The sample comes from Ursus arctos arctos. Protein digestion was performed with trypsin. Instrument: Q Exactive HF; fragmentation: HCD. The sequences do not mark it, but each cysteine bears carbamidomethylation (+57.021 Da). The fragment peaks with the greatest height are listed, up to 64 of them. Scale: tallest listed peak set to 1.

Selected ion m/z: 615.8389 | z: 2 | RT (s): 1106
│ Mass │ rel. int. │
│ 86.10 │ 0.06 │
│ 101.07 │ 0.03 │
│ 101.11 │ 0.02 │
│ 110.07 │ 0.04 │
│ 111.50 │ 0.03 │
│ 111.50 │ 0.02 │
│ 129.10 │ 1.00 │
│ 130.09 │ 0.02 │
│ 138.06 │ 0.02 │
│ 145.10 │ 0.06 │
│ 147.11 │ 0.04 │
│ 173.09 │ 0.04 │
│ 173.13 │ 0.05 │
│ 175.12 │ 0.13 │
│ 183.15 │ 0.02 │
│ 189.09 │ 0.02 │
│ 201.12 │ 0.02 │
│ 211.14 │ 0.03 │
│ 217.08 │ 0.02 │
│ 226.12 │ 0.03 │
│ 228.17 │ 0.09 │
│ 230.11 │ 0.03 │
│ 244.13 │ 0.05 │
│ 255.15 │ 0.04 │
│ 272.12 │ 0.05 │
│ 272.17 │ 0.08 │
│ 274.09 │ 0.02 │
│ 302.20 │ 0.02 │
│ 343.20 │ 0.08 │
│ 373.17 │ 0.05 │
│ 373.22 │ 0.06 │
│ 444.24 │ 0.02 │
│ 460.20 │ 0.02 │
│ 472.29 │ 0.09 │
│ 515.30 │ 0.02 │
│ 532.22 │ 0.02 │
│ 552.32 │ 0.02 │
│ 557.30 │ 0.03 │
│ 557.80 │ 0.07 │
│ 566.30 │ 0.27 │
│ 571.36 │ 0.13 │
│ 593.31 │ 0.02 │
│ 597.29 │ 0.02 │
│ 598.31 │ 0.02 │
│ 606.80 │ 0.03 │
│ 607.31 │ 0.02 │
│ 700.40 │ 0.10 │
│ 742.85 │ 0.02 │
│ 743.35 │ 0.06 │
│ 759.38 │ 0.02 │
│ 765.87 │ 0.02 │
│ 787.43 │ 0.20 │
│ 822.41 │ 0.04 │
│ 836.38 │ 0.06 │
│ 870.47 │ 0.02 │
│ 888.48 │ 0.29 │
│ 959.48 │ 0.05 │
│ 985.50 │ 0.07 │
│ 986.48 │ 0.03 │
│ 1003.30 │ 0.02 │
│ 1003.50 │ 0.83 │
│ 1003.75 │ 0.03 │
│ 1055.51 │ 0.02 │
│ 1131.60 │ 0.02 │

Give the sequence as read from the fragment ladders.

With m/z 615.8389 and charge 2+, the precursor has a neutral mass of 1229.663 Da.

y series | from C-terminus | start H2O + H+ (19.018):
y1 175.12: +156.10 = R
y2 272.17: +97.05 = P
y3 373.22: +101.05 = T
y4 472.29: +99.07 = V
y5 571.36: +99.07 = V
y6 700.40: +129.04 = E
y7 787.43: +87.03 = S
y8 888.48: +101.05 = T
y9 1003.50: +115.02 = D
y10 1131.60: +128.10 = K
From the last y ion up to MH+: 99.07 = V

Beginning at a proton (1.007), read the b ions from the N-terminus:
b2 228.17: +227.16 = maybe K + V; order not shown
b3 343.20: +115.03 = D
b4 444.24: +101.04 = T
b(n) 759.38: +315.14 = maybe E + W; order not shown

Match: VKDTSEVVTPR, calculated mass 1229.662 Da.

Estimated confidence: very high
Explained peaks: 1003.50 y9 | 888.48 y8 | 566.30 y10++ | 787.43 y7 | 175.12 y1 | 571.36 y5 | 700.40 y6 | 228.17 b2 | 472.29 y4 | 272.17 y2 | 343.20 b3 | 985.50 y9-H2O | 373.22 y3 | 173.13 internal VT-CO | 244.13 internal KD | 255.15 y2-NH3 | 557.30 y10-H2O++ | 211.14 b2-NH3 | 986.48 y9-NH3 | 1131.60 y10 | 870.47 y8-H2O | 201.12 internal VT | 189.09 internal TS | 759.38 b7 | 101.11 imm(K) | 444.24 b4 | 217.08 internal DT